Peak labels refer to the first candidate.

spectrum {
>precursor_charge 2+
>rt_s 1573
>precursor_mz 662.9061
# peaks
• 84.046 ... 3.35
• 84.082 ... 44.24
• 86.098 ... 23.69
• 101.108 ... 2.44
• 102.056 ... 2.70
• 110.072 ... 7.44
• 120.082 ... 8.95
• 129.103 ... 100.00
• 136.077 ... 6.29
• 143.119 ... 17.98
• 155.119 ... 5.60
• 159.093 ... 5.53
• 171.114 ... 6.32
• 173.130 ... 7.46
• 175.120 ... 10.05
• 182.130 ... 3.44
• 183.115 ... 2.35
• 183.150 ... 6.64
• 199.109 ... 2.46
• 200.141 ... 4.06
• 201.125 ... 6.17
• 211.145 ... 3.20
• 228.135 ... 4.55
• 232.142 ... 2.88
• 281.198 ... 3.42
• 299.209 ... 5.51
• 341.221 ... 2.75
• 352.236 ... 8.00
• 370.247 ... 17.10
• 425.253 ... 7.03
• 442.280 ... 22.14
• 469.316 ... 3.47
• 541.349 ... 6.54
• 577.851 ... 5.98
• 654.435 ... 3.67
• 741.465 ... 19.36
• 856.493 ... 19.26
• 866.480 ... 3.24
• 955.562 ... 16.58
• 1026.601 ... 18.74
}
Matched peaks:
- 175.120: y1 +R
- 232.142: y2 +G
- 442.280: y4 +PI
- 541.349: y5 +V
- 654.435: y6 +L
- 741.465: y7 +S
- 856.493: y8 +D
- 955.562: y9 +V
- 1026.601: y10 +A
- 577.851: y11^2 +K
- 171.114: b2 +GI
- 299.209: b3 +K
- 370.247: b4 +A
- 469.316: b5 +V
- 425.253: y4-17
- 281.198: b3-18
- 352.236: b4-18
- 143.119: a2
- 173.130: internal SL-28
- 183.115: internal SL-18
- 183.150: internal PI-28
- 200.141: internal KA
- 201.125: internal SL
- 211.145: internal PI
- 84.082: Imm-K-17
- 86.098: Imm-L/I
- 101.108: Imm-K
Plausible peptides:
1) GIKAVDSLVPIGR: moderate, 75%
2) GLKAVDSLVPIGR: very low, 25%
The I/L forms fit the peaks equally well.

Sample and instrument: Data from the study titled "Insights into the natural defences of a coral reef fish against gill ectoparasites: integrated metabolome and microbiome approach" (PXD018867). Freeze-dried gill mucus extracted with 2 M acetic acid, sonicated, C18 SPE (10/60/80% MeCN); nanoLC (Ultimate 3000, C18 PepMap) coupled to Q Exactive Orbitrap MS/MS for peptide sequencing. Enzymatic digestion was performed using trypsin. Data were collected with HCD fragmentation on Q Exactive.